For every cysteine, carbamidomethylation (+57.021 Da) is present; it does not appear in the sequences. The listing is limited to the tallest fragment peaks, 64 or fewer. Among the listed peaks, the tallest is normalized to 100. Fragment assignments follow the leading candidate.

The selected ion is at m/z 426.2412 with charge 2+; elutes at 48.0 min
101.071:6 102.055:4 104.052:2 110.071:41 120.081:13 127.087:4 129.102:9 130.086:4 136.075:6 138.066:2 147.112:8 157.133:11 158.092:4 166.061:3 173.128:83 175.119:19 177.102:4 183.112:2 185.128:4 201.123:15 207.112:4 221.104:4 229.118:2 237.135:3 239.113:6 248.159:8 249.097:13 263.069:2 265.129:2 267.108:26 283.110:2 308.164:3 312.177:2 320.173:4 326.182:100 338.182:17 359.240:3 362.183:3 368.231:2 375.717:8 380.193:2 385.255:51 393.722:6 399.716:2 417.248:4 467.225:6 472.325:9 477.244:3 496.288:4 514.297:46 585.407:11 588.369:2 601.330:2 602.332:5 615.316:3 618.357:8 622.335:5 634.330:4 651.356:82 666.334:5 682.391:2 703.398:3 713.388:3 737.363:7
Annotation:
mz,ion
102.055,imm E
110.071,imm H
158.092,y1-NH3+
173.128,a2+
175.119,y1+
183.112,b2-H2O+
201.123,b2+
237.135,VH internal
239.113,HE-CO internal
249.097,HE-H2O internal
267.108,HE internal
320.173,b3-H2O+
326.182,y5++
338.182,b3+
368.231,y3-NH3+
375.717,y6++
385.255,y3+
467.225,b4+
477.244,HEPI internal
496.288,y4-H2O+
514.297,y4+
634.330,y5-NH3+
651.356,y5+
Best candidate: TVHEPIR 0.99
Calculated monoisotopic mass: 850.4661 Da | Mass error: +2.0 ppm | Backbone bonds with an ion: 5 of 6 | Order not shown by the fragments: P5-I6

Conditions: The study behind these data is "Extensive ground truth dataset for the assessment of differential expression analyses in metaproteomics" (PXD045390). The peptides result from digestion with trypsin. Fragmentation by HCD; spectra measured on Orbitrap Exploris 480.